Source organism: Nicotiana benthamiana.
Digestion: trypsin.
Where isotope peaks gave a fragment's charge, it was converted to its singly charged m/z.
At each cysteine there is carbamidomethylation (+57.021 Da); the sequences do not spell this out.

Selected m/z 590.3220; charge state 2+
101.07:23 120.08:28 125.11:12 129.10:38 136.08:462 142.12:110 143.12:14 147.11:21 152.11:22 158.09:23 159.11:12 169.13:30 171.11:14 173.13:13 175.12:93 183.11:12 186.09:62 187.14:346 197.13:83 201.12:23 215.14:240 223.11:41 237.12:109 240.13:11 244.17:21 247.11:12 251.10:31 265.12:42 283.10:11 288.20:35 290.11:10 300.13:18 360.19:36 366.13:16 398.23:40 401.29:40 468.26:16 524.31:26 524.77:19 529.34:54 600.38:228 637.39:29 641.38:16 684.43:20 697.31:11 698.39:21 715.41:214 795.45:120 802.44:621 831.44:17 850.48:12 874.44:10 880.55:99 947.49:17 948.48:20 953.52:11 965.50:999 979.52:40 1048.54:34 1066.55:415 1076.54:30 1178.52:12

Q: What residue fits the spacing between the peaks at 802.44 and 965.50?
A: A difference of 163.06 is observed; it matches tyrosine (Y), residue mass 163.06.

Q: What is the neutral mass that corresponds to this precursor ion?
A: Applying (m/z − 1.00728) × 2 yields 1178.629 Da.

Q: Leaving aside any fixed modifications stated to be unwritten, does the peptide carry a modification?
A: No modifications to list.

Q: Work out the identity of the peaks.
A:
101.07  imm Q
136.08  imm Y
158.09  y1-NH3
175.12  y1
187.14  a2
197.13  b2-H2O
215.14  b2
223.11  int YS-CO
237.12  int TY-CO
247.11  int TY-H2O
251.10  int YS
265.12  int TY
288.20  y2
360.19  b3-H2O
366.13  int YSD
401.29  y3
524.77  y9-H2O^2
529.34  y4
600.38  y5
715.41  y6
802.44  y7
874.44  b8-H2O
947.49  y8-H2O
948.48  y8-NH3
965.50  y8
1048.54  y9-H2O
1066.55  y9

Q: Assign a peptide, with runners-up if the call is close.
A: ITYSDAQLLR
Match confidence: high, 99%

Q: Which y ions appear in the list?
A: y1, y2, y3, y4, y5, y6, y7, y8 and y9.

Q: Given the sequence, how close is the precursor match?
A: Calculated m/z 590.3220 implies an error of -0.1 ppm.